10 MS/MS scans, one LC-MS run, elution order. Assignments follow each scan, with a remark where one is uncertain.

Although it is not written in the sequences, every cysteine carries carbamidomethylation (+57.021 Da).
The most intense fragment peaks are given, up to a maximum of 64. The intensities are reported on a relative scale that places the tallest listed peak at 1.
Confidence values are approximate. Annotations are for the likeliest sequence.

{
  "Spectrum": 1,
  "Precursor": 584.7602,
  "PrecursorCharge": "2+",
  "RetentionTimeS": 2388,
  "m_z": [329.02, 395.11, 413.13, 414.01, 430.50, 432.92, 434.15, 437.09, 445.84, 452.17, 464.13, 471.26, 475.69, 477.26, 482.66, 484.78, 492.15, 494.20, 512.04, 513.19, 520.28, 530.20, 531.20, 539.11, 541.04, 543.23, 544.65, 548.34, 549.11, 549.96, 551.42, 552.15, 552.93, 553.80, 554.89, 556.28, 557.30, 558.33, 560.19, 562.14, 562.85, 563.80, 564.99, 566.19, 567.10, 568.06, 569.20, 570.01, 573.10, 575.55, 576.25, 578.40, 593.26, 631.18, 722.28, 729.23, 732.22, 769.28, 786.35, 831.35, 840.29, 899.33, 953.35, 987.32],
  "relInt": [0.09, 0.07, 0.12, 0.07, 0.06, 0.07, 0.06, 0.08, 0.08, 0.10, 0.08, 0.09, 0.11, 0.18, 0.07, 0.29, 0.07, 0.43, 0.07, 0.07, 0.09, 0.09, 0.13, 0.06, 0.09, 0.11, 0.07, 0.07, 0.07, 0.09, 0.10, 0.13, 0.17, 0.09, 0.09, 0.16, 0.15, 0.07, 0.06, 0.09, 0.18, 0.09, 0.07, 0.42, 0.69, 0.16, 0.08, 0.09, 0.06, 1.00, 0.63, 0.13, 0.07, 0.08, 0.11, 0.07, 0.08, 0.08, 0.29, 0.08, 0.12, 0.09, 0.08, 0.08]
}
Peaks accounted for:
329.02,y2
437.09,b4
471.26,y4
494.20,b9(2+)
520.28,b5-H2O
575.55,precursor-H2O(2+)
631.18,y5
732.22,y6
769.28,b7
831.35,y7
840.29,b8
987.32,b9
Sequence: SHLVTCAAM[Oxidation]Y (prob. 99%)
Calculated mass: 1167.5053 Da
Intensity explained: 25%
Protein match: Uncharacterized protein YgeY (ygeY, P65809)
Organism: Escherichia coli
Observed mass: 1167.506 Da
Cleavage: one end was not made by the enzyme

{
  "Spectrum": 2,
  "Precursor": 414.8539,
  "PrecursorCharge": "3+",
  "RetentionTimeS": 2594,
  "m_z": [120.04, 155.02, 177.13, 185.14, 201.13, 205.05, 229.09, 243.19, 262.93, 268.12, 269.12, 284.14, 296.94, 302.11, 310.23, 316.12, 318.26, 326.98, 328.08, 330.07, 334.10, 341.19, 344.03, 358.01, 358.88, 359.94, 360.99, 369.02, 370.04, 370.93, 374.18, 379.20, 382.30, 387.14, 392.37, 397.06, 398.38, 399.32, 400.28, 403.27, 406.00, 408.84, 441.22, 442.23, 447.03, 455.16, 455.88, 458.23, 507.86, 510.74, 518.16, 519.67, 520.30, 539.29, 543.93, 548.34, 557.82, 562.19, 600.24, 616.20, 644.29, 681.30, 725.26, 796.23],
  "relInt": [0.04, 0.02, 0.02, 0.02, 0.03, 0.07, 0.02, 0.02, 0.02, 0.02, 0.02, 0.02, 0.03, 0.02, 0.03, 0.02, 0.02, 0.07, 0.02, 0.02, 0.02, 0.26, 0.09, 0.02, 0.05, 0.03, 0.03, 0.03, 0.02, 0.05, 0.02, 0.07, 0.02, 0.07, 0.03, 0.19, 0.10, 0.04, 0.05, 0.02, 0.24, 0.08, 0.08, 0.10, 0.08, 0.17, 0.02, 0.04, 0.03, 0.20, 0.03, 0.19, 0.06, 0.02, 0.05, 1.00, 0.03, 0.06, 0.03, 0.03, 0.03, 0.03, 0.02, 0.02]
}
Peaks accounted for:
205.05,b2
334.10,b3
341.19,y5(2+)
398.38,y6(2+) or b7(2+)
455.16,y7(2+)
510.74,y8-H2O(2+)
518.16,y4
519.67,y8(2+)
548.34,y9(2+)
562.19,b5
681.30,y5
725.26,b6
Sequence: FGELDYAH[Oxidation]M[Oxidation]K (prob. 70%)
Observed mass: 1241.540 Da

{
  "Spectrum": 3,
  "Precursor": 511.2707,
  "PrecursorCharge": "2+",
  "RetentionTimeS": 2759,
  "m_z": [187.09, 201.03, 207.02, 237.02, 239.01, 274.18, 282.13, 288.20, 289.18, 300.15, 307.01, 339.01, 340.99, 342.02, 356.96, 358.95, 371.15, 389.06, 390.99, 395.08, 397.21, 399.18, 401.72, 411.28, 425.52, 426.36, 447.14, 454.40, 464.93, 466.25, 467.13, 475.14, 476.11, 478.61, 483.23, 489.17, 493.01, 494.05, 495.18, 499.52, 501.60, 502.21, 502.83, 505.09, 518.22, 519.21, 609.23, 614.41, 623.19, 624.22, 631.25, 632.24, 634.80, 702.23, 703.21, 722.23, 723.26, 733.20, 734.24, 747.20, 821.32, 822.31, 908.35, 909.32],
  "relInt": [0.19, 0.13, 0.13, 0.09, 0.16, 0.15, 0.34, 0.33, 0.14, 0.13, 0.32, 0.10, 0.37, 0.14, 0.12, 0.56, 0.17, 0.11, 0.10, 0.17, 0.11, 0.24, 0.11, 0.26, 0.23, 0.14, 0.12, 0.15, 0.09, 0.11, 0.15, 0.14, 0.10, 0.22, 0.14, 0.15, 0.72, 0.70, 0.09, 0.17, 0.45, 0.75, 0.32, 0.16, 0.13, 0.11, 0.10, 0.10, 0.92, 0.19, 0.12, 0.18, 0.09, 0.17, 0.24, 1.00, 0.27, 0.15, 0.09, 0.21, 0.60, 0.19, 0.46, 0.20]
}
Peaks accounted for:
201.03,b2
282.13,b3-H2O
300.15,b3
395.08,y3
399.18,b4
411.28,y7(2+)
502.21,precursor-H2O(2+)
609.23,b6-H2O
623.19,y5
624.22,y5 iso1
722.23,y6
723.26,y6 iso1
821.32,y7
822.31,y7 iso1
908.35,y8
909.32,y8 iso1
Sequence: ISVVEVM[Dioxidation]GR (prob. 85%)
Calculated mass: 1020.5274 Da
Intensity explained: 39%
Protein match: ATP-dependent 6-phosphofructokinase isozyme 1 (pfkA, P0A797)
Organism: Escherichia coli
Observed mass: 1020.527 Da

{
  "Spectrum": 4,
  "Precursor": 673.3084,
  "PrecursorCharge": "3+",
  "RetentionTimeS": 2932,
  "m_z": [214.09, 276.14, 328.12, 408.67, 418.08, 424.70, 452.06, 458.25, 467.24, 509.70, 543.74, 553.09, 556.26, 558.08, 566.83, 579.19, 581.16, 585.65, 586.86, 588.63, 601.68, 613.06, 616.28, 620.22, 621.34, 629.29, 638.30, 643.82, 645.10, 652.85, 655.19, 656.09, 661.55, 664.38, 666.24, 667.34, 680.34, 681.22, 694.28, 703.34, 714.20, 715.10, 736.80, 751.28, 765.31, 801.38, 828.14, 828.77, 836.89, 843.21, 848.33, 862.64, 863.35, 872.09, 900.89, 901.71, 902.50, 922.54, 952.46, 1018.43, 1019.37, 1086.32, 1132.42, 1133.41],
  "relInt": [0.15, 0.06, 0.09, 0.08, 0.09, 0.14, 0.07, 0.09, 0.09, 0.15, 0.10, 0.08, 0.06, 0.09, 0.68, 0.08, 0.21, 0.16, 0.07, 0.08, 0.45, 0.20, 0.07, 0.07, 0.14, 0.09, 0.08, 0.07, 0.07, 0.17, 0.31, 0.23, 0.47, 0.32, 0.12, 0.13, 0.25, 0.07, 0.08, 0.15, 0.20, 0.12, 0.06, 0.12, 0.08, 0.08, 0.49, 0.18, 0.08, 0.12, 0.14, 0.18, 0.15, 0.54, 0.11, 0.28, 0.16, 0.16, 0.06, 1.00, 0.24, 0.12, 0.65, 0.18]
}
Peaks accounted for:
276.14,b2
556.26,y4
579.19,y10(2+) or b10-H2O(2+)
588.63,b10(2+)
613.06,y5
620.22,y11-H2O(2+)
629.29,y11(2+)
643.82,b11-H2O(2+)
652.85,b11(2+)
667.34,precursor-H2O(3+)
694.28,b12-H2O(2+)
703.34,b12(2+)
714.20,y6
715.10,y6 iso1
843.21,y7
872.09,y15(2+)
922.54,b16(2+)
Sequence: FQYGQHTVTLETGM[Dioxidation]M[Oxidation]AR (prob. 85%)
Calculated mass: 2016.9033 Da
Intensity explained: 20%
Protein match: Polyribonucleotide nucleotidyltransferase (pnp, Q8X9M3)
Organism: Escherichia coli
Observed mass: 2016.903 Da

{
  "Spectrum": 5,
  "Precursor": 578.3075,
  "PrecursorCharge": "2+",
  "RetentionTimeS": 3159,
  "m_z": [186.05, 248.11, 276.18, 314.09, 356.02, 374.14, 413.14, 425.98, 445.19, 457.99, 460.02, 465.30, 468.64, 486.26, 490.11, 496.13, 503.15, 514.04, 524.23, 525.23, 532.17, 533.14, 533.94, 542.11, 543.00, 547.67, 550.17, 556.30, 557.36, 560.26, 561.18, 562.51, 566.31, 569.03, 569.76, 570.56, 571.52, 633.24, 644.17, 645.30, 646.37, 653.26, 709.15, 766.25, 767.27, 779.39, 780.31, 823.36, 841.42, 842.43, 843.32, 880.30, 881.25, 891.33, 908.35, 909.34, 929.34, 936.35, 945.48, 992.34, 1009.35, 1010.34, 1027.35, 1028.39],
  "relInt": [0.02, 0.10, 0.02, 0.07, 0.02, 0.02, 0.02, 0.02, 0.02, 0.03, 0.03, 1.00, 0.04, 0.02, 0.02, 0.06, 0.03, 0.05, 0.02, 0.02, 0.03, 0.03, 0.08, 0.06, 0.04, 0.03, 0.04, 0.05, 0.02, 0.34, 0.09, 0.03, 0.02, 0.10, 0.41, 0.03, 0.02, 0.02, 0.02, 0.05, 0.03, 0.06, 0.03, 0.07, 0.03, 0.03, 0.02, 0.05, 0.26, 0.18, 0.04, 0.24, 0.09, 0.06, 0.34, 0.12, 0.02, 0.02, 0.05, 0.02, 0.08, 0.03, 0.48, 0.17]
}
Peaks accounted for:
248.11,y2 or a2
276.18,b2
490.11,y4
503.15,b4
569.03,precursor-H2O(2+)
653.26,y5
766.25,y6
767.27,y6 iso1
779.39,b6
880.30,y7
881.25,y7 iso1
891.33,b7-NH3
908.35,b7
909.34,b7 iso1
992.34,b8-NH3
1027.35,y8
1028.39,y8 iso1
Sequence: KFNLM[Dioxidation]LETK (prob. 90%)
Calculated mass: 1154.6005 Da
Intensity explained: 35%
Protein match: Dihydrolipoyl dehydrogenase (lpdA, P0A9P2)
Organism: Escherichia coli
Observed mass: 1154.600 Da

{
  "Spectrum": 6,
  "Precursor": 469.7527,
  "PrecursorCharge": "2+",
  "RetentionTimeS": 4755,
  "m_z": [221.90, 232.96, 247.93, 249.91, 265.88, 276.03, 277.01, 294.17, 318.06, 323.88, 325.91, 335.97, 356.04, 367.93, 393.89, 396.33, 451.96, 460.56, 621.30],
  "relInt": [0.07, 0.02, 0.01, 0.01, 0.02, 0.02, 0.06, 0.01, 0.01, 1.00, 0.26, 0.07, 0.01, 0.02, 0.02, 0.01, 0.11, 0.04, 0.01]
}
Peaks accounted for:
277.01,y2-NH3
460.56,precursor-H2O(2+)
Sequence: VW[Dioxidation]VLDFK (prob. 25%)
Observed mass: 937.491 Da

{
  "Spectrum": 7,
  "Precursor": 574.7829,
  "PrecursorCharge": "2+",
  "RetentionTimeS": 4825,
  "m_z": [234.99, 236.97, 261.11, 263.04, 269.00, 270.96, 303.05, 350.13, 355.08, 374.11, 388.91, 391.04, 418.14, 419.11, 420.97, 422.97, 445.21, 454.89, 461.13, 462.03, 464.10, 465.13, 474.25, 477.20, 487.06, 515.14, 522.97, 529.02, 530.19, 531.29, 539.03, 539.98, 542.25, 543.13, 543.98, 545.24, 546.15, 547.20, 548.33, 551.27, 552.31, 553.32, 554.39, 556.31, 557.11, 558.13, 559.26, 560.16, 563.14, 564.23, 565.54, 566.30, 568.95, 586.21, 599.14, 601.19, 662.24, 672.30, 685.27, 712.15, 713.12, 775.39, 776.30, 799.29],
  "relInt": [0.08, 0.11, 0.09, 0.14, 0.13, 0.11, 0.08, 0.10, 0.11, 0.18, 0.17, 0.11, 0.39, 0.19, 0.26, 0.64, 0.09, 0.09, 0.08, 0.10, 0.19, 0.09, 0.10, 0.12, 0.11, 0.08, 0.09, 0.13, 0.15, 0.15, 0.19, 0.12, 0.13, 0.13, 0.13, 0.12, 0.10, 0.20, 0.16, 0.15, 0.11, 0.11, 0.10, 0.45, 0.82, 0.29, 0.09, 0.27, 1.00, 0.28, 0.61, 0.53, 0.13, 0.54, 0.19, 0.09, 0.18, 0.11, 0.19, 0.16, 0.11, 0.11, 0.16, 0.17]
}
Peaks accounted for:
263.04,y2
350.13,y3
355.08,b4-H2O
464.10,y4
487.06,b5
563.14,y5
564.23,y5 iso1
565.54,precursor-H2O(2+)
586.21,b6
662.24,y6
685.27,b7
776.30,y7
799.29,b8
Sequence: GDSLNVVNSPF (prob. 99%)
Calculated mass: 1147.5510 Da
Intensity explained: 30%
Protein match: Flagellar M-ring protein (fliF, P25798)
Organism: Escherichia coli
Observed mass: 1147.551 Da
Cleavage: one end was not made by the enzyme

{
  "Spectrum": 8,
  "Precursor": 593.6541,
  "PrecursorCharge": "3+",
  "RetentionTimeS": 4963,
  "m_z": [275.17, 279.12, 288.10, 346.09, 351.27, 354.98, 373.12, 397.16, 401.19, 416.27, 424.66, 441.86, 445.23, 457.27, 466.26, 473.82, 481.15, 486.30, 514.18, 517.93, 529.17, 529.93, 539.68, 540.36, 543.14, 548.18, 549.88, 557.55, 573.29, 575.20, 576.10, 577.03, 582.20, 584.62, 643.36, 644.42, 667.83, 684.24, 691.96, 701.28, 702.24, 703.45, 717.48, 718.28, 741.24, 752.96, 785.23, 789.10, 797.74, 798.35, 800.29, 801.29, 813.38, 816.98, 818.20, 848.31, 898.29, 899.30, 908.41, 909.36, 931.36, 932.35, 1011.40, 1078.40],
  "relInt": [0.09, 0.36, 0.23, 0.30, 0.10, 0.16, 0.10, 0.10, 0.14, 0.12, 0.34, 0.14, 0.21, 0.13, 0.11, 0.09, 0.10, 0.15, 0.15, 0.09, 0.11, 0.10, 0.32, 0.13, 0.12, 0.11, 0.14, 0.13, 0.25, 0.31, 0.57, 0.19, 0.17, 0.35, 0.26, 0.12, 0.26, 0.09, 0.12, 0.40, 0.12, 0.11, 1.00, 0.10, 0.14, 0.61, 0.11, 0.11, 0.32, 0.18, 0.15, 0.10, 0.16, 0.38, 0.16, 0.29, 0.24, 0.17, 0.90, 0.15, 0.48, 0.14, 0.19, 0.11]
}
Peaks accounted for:
275.17,y2
346.09,y3
351.27,y6(2+)
397.16,b4
424.66,y7(2+)
445.23,y4
457.27,b9-H2O(2+)
466.26,b9(2+)
481.15,y8(2+)
539.68,b10(2+)
573.29,y5
667.83,b12(2+)
684.24,y6-NH3
691.96,y12(2+)
701.28,y6
702.24,y6 iso1
717.48,b13(2+)
741.24,y13(2+)
752.96,b14(2+)
797.74,y14(2+)
800.29,b8-H2O
801.29,b8-H2O iso1
816.98,b15(2+)
848.31,y7
931.36,b9
932.35,b9 iso1
1078.40,b10
Sequence: IAIVNM[Dioxidation]GSLFQQVAQK (prob. 85%)
Calculated mass: 1777.9397 Da
Intensity explained: 49%
Protein match: Chaperone protein Skp (skp, P0AEU9)
Organism: Escherichia coli
Observed mass: 1777.940 Da

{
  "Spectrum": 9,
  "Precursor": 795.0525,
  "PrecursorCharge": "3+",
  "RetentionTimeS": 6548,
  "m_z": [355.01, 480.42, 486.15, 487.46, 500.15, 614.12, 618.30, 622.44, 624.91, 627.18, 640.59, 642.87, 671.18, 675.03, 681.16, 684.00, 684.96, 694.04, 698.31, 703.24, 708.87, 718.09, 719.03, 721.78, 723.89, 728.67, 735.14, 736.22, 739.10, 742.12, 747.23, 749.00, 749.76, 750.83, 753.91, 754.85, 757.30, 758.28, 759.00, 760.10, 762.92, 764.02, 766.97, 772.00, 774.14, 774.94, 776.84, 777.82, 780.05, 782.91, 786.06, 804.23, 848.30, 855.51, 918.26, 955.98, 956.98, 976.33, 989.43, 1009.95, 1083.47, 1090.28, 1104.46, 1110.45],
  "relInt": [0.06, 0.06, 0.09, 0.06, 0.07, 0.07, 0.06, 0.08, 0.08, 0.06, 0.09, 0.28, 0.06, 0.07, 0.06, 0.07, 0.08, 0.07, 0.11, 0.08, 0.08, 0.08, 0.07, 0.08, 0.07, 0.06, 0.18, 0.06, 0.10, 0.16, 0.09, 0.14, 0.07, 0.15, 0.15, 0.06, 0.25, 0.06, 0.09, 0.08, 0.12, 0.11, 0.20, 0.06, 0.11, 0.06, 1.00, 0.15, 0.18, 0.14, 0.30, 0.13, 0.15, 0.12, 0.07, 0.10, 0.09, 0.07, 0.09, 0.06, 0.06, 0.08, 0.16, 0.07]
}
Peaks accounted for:
622.44,y14(3+)
721.78,b12(2+)
757.30,y11(2+)
776.84,b13-H2O(2+)
786.06,b13(2+)
1104.46,b18(2+)
Sequence: ESSLTLTHEQRCQVCHQLR with an M+1 precursor (prob. 30%)
Observed mass: 2382.136 Da (M+1 peak)

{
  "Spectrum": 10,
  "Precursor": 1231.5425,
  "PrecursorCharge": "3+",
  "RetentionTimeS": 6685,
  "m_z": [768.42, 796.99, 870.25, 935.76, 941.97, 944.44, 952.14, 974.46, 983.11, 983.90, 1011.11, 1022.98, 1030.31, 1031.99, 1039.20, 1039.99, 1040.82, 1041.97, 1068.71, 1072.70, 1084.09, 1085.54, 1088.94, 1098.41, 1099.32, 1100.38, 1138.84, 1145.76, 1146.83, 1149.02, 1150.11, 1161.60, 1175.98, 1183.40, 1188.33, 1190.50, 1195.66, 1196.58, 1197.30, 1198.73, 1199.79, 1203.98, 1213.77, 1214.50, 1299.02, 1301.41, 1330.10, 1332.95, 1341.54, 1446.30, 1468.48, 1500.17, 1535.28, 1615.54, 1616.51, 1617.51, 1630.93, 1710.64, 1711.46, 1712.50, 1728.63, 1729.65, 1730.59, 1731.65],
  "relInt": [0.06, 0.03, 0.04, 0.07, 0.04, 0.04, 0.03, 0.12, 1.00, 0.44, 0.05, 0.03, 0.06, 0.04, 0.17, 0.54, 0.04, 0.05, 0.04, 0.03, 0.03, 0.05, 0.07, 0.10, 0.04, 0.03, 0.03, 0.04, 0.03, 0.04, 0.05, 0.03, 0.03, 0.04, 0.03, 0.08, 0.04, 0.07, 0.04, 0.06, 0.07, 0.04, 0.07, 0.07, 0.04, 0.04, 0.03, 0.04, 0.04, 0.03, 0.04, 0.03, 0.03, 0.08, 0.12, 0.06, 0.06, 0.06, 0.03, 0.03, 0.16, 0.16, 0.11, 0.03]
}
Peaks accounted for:
974.46,y17-NH3(2+)
983.11,y17(2+)
1039.20,y18(2+)
1088.94,y19(2+)
1098.41,b10 or y9
1341.54,y23(2+)
1615.54,b14
1710.64,b15-H2O
1711.46,b15-H2O iso1
1728.63,b15
1729.65,b15 iso1
Sequence: NYGVVYDVTSW[Oxidation]TDVLPEFGGDTYGSDNFM[Oxidation]QQR (prob. 35%)
Observed mass: 3691.606 Da

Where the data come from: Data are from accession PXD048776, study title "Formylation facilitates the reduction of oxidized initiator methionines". Species sampled: Escherichia coli. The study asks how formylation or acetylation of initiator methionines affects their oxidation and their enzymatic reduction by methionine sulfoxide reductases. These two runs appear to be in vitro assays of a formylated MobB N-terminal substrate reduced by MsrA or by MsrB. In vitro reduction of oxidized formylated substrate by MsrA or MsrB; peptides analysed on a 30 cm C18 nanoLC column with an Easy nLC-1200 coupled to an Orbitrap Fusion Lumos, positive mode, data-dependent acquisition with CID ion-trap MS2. Recorded for this sample: method: C18 nanoLC, Orbitrap Fusion Lumos, positive mode, DDA CID. Proteins were cut into peptides with trypsin. The fragmentation method was CID. MS2 resolution: low (0.5 m/z tolerance).